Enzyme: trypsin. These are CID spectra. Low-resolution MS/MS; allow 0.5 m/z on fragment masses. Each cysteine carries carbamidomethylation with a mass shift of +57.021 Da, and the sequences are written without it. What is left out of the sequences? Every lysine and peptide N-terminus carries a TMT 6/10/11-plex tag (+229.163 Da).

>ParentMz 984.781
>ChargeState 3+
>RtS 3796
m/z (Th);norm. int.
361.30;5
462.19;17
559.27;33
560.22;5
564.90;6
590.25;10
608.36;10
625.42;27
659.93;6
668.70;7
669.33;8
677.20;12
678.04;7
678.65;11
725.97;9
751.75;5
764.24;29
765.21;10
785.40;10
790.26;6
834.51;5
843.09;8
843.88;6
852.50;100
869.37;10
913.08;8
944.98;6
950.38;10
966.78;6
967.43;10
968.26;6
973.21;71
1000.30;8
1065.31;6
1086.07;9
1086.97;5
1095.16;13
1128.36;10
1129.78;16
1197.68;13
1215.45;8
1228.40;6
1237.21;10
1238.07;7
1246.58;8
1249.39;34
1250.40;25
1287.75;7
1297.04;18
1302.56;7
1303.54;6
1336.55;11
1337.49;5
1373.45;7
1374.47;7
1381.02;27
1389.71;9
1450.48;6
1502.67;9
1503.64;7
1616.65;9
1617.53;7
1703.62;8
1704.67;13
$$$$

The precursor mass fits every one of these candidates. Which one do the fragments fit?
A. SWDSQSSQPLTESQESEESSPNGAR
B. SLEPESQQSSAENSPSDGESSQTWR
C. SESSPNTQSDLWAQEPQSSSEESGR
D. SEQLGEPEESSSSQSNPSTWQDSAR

B, that is, SLEPESQQSSAENSPSDGESSQTWR. b and y ions matched in the spectrum: 1 for A, 27 for B, 2 for C and 3 for D.

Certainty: secure, 99%
Explained peaks: {"y3": 462.19, "b3": 559.27, "b3 13C": 560.22, "y4": 590.25, "b9++": 608.36, "y11++": 625.42, "y12++": 668.70, "y5": 677.20, "y5 13C": 678.04, "y13++": 725.97, "b12++": 751.75, "y6": 764.24, "y6 13C": 765.21, "b5": 785.40, "y14++": 790.26, "b14++": 852.50, "y16++": 869.37, "y17++": 913.08, "y8": 950.38, "y9": 1065.31, "b19-H2O++": 1086.07, "b19++": 1095.16, "y22++": 1197.68, "b9": 1215.45, "b22-H2O++": 1237.21, "y11": 1249.39, "y11 13C": 1250.40, "b23-H2O++": 1287.75, "b23++": 1297.04, "b10": 1302.56, "b10 13C": 1303.54, "y12": 1336.55, "y12 13C": 1337.49, "b24-H2O++ or b24-NH3++": 1381.02, "b24++": 1389.71, "y13": 1450.48, "b12": 1502.67, "b12 13C": 1503.64, "b13": 1616.65, "b13 13C": 1617.53, "b14": 1703.62}